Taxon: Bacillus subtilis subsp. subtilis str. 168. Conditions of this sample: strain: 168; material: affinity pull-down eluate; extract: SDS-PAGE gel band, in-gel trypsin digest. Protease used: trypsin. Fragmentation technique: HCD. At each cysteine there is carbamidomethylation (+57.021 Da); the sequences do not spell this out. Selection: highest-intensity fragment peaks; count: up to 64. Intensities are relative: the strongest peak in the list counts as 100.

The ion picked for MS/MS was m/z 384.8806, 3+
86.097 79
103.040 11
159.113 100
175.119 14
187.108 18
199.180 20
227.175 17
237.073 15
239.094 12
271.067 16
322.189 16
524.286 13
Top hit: SVLLTDTTFR (0.90)
Modified residues: none; Chemical formula: C51H85N13O17; Error: +1.2 ppm; Bond coverage: 4 of 9; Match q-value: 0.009; Species: Bacillus subtilis; Residues whose order the peaks leave open: S1-V2, L3-D6
Fragment assignments:
175.119,y1
322.189,y2
524.286,y4
187.108,b2
159.113,a2
199.180,LL-CO internal
227.175,LL internal
86.097,Imm-L/I